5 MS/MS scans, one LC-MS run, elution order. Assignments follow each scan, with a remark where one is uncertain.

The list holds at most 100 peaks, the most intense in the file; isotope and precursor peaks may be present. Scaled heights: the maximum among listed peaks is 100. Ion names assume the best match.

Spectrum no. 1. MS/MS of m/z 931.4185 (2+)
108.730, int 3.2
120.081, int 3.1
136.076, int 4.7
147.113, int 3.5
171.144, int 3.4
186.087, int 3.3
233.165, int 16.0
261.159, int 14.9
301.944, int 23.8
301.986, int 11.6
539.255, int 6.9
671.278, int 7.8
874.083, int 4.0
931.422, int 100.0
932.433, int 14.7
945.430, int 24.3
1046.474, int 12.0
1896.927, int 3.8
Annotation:
| m/z | ion |
|---|---|
| 120.081 | F immonium |
| 136.076 | Y immonium |
| 147.113 | y1 |
| 233.165 | a2 |
| 261.159 | b2 |
| 539.255 | b4 |
| 945.430 | y8 |
| 1046.474 | y9 |
Proposed sequence: IFYDNYTPESDNQQK - highly likely, 90%
Formula: C82H116N20O30; Intensity explained: 33%

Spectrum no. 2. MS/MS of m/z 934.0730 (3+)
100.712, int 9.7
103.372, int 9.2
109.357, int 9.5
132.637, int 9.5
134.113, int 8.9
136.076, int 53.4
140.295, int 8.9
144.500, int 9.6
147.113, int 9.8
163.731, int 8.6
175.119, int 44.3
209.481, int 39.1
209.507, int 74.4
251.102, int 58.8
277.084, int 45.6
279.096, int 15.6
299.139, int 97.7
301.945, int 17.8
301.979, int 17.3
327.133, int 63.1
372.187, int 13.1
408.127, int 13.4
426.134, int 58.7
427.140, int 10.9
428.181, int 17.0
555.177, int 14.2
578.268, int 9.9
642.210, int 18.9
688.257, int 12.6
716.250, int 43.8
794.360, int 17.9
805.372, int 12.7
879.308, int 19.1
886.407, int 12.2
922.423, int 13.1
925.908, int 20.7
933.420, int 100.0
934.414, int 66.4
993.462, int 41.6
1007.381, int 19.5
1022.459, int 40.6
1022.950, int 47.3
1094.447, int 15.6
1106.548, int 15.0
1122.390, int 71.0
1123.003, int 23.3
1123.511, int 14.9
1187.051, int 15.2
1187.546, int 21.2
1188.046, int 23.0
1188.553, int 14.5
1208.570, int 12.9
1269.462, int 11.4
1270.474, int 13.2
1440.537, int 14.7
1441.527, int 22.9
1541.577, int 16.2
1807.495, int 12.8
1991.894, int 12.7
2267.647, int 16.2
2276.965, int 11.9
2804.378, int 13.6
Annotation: no assignments
Proposed sequence: none found

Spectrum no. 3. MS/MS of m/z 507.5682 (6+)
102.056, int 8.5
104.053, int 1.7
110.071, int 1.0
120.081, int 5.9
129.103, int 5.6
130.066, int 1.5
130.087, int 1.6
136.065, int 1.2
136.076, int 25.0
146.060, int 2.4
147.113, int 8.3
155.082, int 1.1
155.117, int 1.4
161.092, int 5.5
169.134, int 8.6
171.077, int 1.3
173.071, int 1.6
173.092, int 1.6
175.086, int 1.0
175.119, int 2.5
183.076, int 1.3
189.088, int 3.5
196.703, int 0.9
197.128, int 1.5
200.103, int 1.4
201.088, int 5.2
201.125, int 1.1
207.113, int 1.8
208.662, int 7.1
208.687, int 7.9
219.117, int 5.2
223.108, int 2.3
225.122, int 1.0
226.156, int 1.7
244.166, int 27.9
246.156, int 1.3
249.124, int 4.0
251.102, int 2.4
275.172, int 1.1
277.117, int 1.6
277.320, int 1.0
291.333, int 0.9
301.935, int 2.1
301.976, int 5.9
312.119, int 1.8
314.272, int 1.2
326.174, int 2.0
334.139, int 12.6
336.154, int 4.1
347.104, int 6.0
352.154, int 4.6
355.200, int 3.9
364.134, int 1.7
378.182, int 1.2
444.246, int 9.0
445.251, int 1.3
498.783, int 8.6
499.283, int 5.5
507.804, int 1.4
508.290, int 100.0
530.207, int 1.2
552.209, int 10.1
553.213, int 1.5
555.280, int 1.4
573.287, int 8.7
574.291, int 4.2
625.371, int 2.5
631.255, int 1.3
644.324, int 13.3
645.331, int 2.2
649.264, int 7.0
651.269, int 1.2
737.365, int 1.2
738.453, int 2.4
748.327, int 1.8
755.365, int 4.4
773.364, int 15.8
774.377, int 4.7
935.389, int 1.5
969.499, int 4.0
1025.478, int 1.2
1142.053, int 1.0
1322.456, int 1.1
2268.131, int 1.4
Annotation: no assignments
Proposed sequence: no confident match

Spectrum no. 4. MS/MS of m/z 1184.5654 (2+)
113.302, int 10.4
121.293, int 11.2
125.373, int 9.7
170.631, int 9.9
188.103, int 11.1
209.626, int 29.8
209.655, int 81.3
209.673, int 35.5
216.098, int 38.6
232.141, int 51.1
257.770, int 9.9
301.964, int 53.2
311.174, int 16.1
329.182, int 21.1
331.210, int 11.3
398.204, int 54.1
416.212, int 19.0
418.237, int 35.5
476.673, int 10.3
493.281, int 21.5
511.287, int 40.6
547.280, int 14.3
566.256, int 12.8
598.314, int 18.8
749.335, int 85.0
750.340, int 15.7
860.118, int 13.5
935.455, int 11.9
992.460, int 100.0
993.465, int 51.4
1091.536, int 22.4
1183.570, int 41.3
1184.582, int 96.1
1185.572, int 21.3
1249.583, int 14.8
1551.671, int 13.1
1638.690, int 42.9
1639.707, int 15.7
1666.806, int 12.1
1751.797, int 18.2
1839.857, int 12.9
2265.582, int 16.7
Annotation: no assignments
Proposed sequence: not identified
Seems to contain ions of: NTISLSLSDESEVGSVSDESVGR, 2+, precursor 1184.06. Ions: b2 216.098, y2 232.141, b3 329.182, y3 331.210, b4 416.212, y5 547.280, y10 992.460, y11 1091.536, y15 1551.671, y17 1751.797

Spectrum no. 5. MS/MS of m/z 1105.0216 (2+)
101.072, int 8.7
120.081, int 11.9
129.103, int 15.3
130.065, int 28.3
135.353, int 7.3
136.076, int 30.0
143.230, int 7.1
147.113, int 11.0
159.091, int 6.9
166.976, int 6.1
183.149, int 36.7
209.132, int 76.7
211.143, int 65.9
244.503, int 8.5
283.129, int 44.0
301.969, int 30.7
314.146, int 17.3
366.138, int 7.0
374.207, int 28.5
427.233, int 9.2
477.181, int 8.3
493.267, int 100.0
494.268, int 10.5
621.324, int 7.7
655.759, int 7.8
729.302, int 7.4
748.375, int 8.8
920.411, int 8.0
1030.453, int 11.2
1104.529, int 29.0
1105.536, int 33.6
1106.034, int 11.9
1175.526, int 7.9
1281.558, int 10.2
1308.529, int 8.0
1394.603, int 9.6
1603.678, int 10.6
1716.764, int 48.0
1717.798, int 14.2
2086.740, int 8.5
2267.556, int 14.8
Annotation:
| m/z | ion |
|---|---|
| 136.076 | Y immonium |
| 159.091 | W immonium |
| 283.129 | y2 |
| 374.207 | internal-PLY |
| 493.267 | y4 |
| 494.268 | y4+i |
| 1030.453 | b9 |
| 1603.678 | b15 |
| 1716.764 | b16 |
Proposed sequence: AYVC[Carbamidomethyl]ENGHVSGAWTALPLYT - about even, 60%

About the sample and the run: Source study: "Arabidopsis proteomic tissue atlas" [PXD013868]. The sample was taken from Arabidopsis thaliana. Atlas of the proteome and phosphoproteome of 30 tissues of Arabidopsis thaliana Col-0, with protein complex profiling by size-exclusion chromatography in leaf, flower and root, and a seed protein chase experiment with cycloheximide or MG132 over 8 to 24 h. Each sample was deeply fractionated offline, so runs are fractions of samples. Sample details: strain: Columbia-0; genotype: wild type. Protein cleavage by trypsin. Fragmentation by HCD; spectra measured on Q Exactive HF.